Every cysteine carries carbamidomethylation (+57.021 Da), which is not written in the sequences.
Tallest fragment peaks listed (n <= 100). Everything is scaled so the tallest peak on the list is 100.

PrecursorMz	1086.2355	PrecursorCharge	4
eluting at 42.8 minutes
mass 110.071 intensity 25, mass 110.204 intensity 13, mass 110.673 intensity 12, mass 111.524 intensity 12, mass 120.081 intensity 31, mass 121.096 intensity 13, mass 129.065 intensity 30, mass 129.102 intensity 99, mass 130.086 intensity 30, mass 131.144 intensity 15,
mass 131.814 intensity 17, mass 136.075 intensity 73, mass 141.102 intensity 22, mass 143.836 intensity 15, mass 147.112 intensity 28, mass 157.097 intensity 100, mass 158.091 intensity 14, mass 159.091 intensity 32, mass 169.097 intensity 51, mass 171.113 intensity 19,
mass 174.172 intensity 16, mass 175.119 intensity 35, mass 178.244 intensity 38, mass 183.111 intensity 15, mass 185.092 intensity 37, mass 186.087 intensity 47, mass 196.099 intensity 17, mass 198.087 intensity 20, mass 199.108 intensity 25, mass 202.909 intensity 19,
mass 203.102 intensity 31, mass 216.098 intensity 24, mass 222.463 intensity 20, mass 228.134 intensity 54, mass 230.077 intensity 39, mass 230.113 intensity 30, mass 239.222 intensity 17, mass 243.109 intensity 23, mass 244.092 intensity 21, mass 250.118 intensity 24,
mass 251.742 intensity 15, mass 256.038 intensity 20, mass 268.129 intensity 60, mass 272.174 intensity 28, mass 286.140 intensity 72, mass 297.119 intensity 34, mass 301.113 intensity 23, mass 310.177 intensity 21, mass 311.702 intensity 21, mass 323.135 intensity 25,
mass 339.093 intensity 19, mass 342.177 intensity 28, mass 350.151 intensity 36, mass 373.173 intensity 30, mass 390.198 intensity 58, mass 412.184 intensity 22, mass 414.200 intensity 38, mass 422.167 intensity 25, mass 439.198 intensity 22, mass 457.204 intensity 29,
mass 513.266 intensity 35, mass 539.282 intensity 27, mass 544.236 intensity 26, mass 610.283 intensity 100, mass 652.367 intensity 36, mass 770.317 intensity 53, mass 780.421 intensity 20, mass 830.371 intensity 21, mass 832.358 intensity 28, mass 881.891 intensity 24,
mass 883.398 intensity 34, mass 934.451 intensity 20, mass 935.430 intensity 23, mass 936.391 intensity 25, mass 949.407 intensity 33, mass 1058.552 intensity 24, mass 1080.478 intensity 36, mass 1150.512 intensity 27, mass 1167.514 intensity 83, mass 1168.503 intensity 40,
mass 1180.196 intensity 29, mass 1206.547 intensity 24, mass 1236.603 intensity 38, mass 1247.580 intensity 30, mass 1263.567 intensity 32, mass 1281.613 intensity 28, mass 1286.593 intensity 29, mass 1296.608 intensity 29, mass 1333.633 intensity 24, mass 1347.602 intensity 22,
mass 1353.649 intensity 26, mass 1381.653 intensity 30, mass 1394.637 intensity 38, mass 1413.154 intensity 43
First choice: VGANDSPTSQVDNDNKYWITQGQAM(+15.99)FNLSNM(+15.99)LCGYNEK
Match confidence: 0.90
Modifications: oxidation on M25 and oxidation on M31
Monoisotopic mass: 4340.9049 Da
Precursor mass error: +1.8 ppm
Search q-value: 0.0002
Taxon: Prevotella intermedia
Observed mass: 4340.913 Da
Order taken from the database: V1-G2, P7-M31, G34-Y35, N36-E37
Assigned peaks: y1 = 147.112, y3 = 390.198, y5 = 610.283, y6 = 770.317, y7 = 883.398, b2 = 157.097, b3 = 228.134, b4 = 342.177, b5 = 457.204, b6 = 544.236, y1-NH3 = 130.086, y3-NH3 = 373.173, y4-H2O++ = 268.129, y9-CH4SO = 1080.478, y10-CH4SO = 1167.514, y12-CH4SO = 1394.637, b5-H2O = 439.198, b24-H2O++ = 1286.593, a2 = 129.102, GAN internal = 243.109, SPT internal = 286.140, AND internal = 301.113, PTSQ internal = 414.200, PTSQV internal = 513.266, imm(F) = 120.081, imm(Y) = 136.075, imm(W) = 159.091

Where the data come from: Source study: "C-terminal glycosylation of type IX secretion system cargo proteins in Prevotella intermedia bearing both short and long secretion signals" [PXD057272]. Sample source (organism): Prevotella intermedia ATCC 25611 = DSM 20706. Sample details: strain: ATCC 25611; medium: brain-heart infusion and tryptic soy broth with hemin, vitamin K and cysteine; time: 24 h growth. Protein digestion was performed with trypsin. For these measurements the instrument was Orbitrap Fusion Lumos.